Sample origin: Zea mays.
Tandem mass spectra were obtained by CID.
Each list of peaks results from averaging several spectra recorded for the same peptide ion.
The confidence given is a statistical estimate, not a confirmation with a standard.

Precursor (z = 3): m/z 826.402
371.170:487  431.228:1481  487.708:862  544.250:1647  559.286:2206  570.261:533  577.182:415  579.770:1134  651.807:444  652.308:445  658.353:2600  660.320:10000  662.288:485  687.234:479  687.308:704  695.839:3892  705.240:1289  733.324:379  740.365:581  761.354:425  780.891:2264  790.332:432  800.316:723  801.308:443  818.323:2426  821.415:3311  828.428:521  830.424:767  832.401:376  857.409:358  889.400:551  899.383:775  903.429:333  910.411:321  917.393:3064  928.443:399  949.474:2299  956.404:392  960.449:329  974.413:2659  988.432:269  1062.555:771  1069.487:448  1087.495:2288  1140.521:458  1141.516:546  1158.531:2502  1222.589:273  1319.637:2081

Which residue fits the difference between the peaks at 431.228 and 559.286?
It works out to 128.058, which fits glutamine (Q) (residue mass 128.059).

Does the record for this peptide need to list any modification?
Yes. What should be reported: carbamidomethylation on C3 and carbamidomethylation on C13.

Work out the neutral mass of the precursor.
Mass (neutral) 2476.184 Da, computed as (m/z − 1.00728) × 3.

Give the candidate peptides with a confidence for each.
TEC[+57.0215]ADQLVGLAPC[+57.0215]LQYVQGQAR
Reliability: 0.99

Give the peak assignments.
371.170 -> int(PC[+57.0215]L), 431.228 -> y4, 559.286 -> y5, 577.182 -> b5, 651.807 -> y11-17^2+, 652.308 -> y11-17^2+ M+1, 658.353 -> y6, 660.320 -> y11^2+, 662.288 -> int(PC[+57.0215]LQY), 687.234 -> b6-18, 695.839 -> y12^2+, 705.240 -> b6, 761.354 -> int(PC[+57.0215]LQYV), 780.891 -> y14^2+, 790.332 -> a7, 800.316 -> b7-18, 801.308 -> b7-18 M+1, 818.323 -> b7, 821.415 -> y7, 830.424 -> y15^2+, 889.400 -> a8, 899.383 -> b8-18, 917.393 -> b8, 949.474 -> y8, 956.404 -> b9-18, 974.413 -> b9, 1062.555 -> y9, 1069.487 -> b10-18, 1087.495 -> b10, 1140.521 -> b11-18, 1141.516 -> b11-18 M+1, 1158.531 -> b11, 1222.589 -> y10, 1319.637 -> y11

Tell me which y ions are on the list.
y4, y5, y6, y7, y8, y9, y10, y11, y12, y14 and y15.